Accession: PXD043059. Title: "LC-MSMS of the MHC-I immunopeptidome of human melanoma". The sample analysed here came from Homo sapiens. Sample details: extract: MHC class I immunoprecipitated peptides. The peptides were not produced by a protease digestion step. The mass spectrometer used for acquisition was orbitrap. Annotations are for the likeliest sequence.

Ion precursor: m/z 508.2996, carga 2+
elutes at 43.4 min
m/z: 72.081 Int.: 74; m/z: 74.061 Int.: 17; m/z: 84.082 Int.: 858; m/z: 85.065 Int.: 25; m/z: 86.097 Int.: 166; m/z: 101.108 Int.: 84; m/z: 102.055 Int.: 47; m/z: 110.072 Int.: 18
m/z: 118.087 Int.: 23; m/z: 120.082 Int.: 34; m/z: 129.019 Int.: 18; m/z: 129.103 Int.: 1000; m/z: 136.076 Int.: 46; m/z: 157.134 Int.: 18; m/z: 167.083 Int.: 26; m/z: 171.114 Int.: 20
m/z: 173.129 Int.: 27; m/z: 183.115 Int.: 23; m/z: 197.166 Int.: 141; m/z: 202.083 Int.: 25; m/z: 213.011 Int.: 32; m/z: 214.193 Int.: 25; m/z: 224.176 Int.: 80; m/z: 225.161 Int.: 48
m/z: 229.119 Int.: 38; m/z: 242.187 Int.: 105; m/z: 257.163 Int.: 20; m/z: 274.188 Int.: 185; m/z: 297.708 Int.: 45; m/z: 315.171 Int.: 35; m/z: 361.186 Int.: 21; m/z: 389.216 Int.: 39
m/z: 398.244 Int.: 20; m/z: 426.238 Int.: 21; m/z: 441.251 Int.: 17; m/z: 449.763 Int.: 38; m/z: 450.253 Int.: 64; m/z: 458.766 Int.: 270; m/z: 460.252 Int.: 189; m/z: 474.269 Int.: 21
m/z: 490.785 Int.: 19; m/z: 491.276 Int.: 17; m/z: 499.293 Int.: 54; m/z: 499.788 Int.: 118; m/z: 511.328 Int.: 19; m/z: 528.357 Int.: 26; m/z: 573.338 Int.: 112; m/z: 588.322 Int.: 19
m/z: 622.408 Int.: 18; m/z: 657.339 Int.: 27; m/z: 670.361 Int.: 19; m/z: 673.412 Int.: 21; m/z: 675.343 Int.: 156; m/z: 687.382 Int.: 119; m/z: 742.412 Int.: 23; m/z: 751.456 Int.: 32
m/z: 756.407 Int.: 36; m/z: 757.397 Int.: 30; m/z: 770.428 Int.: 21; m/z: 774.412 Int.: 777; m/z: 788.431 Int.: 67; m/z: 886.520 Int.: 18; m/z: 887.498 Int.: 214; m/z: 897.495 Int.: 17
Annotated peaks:
ion	m/z
y1	118.087
y2	274.188
y3	389.216
y4	460.252
y5	573.338
y6	687.382
y7	774.412
y8	887.498
b2	242.187
b7	742.412
b8^2+	449.763
y2-NH3	257.163
y6-NH3	670.361
y7-H2O	756.407
b2-H2O	224.176
b2-NH3	225.161
b4-NH3	426.238
b8-NH3^2+	441.251
a1	101.108
a2	214.193
precursor-H2O^2+	499.293
precursor-NH3^2+	499.788
int SN	202.083
Imm-V	72.081
Imm-K-NH3	84.082
Imm-L/I	86.097
Possible identities:
1) KLSNIADRV (almost certain)
Formula: C43H78N14O14
Precursor mass error: +2.4 ppm
Share of listed intensity explained: 58%
Protein: tRNA wybutosine-synthesizing protein 2 homolog (TRMT12, Q53H54)
Position in protein: 298-306
Protein's organism: Homo sapiens
Residues whose order the peaks leave open: none